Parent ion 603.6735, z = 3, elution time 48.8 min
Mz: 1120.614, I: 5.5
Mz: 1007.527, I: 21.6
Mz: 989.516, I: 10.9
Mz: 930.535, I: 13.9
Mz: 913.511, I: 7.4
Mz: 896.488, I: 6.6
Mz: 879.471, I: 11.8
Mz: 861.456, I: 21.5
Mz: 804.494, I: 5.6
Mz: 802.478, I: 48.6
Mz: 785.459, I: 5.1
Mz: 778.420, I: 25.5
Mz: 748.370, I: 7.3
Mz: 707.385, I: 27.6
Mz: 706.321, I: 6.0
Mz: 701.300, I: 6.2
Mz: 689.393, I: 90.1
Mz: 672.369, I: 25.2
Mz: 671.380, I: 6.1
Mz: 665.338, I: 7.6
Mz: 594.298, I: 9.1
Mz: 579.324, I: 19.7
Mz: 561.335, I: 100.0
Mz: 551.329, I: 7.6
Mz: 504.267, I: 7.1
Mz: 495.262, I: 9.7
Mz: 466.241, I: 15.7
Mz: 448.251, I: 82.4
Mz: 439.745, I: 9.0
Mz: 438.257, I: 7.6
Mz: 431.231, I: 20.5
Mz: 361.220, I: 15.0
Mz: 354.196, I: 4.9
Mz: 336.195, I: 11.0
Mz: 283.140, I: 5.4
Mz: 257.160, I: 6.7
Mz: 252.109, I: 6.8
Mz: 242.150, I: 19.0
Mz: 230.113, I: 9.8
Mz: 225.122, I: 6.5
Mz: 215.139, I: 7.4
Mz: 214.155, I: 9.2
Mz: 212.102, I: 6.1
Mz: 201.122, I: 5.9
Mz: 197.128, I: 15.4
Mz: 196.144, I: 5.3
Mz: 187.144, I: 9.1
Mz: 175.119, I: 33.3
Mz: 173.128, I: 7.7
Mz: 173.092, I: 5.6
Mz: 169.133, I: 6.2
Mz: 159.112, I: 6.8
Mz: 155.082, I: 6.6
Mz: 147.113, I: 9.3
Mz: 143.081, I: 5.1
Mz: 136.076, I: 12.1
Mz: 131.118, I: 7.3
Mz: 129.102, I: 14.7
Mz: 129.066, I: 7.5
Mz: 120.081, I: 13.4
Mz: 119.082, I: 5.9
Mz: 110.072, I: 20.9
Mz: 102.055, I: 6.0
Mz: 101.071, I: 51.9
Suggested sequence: LTNHLQATQLQISSVR, 99%
PTMs: none; Elemental formula: C77H133N25O25; Precursor error: +4.5 ppm; Source protein: Epidermal growth factor receptor pathway substrate clone 15, isoform A (Eps-15, Q9W111); Location: 567-582; Protein's organism: Drosophila melanogaster; Neutral mass: 1807.999 Da; Order not fixed by the main ion series: L1-T2, N3-H4, S14-V15
Fragment ions:
101.07: Imm-Q
110.07: Imm-H
155.08: internal-AT-H2O
173.09: internal-AT
173.13: internal-IS-CO
175.12: y1
187.14: a2
197.13: b2-H2O
201.12: internal-IS
212.10: internal-TQ-H2O
214.16: internal-LQ-CO
215.14: b2
230.11: internal-TQ
242.15: internal-LQ
252.11: internal-NH
257.16: y2-NH3
336.20: y6-H2O^2
354.20: b6^2
361.22: y3
448.25: y4
466.24: b4
495.26: b9-H2O^2
504.27: b9^2
551.33: a5
561.34: y5
579.32: b5
671.38: y6-H2O
672.37: y6-NH3
689.39: y6
707.39: b6
778.42: b7
785.46: y7-NH3
802.48: y7
861.46: b8-H2O
879.47: b8
913.51: y8-NH3
930.54: y8
989.52: b9-H2O
1007.53: b9
1120.61: b10

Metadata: Sample from Drosophila melanogaster. Digest: trypsin. Measured on Q Exactive (HCD).